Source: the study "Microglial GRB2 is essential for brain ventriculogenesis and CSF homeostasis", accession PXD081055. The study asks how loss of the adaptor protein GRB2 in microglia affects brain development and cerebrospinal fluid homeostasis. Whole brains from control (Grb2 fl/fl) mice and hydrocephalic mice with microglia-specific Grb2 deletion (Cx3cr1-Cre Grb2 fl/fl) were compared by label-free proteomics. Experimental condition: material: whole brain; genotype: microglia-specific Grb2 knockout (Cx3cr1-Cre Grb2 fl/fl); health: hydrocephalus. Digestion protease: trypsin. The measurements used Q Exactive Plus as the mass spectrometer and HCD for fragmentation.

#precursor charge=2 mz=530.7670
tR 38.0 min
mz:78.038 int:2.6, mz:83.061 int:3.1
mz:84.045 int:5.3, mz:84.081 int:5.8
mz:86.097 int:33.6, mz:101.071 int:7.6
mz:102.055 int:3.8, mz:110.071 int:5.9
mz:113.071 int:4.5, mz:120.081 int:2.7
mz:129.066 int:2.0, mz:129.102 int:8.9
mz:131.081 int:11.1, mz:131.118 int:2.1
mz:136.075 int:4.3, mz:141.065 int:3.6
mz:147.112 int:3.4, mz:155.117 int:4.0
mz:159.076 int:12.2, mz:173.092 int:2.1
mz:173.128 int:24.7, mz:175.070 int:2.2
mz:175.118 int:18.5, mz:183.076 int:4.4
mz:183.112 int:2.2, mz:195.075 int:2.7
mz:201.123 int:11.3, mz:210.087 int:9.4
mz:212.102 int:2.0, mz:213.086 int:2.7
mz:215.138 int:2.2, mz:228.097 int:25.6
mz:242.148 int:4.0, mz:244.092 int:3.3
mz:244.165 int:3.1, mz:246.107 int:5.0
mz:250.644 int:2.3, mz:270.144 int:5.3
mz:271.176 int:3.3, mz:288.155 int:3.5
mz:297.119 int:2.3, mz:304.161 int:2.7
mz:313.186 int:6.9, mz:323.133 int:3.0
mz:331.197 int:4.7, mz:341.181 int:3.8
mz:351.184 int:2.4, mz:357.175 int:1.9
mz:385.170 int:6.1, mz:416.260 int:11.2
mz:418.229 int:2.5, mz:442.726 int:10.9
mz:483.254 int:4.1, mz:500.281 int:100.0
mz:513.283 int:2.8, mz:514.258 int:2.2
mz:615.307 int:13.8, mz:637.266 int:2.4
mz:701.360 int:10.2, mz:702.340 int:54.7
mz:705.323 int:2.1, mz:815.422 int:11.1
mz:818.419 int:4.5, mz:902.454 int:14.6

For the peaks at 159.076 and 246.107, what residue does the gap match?
A gap of 87.031 fits serine (S), residue mass 87.032.

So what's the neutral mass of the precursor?
The value is 1059.519 Da, the product of (m/z − 1.00728) and 2.

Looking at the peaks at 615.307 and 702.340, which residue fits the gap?
Observed difference: 87.033. Matching residue: serine (S). Residue mass: 87.032.

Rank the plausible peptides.
ASSLSDPVER
Estimated confidence: near certain

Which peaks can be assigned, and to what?
84.05: imm E-H2O
86.10: imm L/I
102.06: imm E
131.08: a2
141.07: b2-H2O
159.08: b2
173.13: int SL-CO
175.07: int SS
175.12: y1
183.11: int SL-H2O
201.12: int SL
213.09: int DP
228.10: b3-H2O
246.11: b3
270.14: int SSL-H2O
288.16: int SSL
304.16: y2
341.18: b4-H2O
442.73: y8-H2O++
483.25: y4-NH3
500.28: y4
615.31: y5
702.34: y6
815.42: y7
902.45: y8

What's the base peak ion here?
That's y4 at m/z 500.281, in other words the last 4 residues (PVER), charge 1+.